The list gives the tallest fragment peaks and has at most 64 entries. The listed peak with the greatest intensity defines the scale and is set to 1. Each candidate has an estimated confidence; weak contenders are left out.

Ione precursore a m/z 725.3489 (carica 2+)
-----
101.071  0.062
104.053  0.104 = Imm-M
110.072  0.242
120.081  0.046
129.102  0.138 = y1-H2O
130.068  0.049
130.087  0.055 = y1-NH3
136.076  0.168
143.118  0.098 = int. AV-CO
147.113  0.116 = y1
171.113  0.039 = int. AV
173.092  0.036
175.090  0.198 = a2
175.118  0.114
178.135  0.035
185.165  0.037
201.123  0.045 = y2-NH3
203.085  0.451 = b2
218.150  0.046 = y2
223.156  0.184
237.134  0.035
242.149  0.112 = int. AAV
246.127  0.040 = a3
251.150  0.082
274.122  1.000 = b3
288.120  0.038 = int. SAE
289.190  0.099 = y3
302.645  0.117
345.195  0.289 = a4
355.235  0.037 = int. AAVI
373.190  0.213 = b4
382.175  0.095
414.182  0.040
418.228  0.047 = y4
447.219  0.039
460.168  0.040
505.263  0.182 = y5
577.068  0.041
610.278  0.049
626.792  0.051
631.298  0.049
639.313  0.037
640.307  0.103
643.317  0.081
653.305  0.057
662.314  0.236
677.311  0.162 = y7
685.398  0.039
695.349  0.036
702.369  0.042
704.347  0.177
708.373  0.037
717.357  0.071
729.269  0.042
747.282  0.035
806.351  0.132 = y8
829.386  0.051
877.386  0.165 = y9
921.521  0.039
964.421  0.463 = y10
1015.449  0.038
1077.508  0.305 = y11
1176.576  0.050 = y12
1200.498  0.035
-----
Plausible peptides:
#1 MAAVISAEGDSEAAK (prob. 99%)
Mods: none
Chemical formula: C59H100N16O24S
Calculated mass: 1448.6817 Da
Precursor error: +1.1 ppm
Explained intensity: 63%
Source protein: Prohibitin (EmuJ_000738700, A0A068Y4X6)
Order not fixed by the main ion series: M1-A2, G9-D10

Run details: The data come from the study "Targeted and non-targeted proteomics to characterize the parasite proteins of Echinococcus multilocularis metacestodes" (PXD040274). The sample analysed here came from Echinococcus multilocularis. The sample: material: metacestode vesicle tissue; method: nanoLC C18, Q Exactive, data-dependent label-free. Enzyme used for proteolysis: trypsin. The spectra were recorded with HCD fragmentation.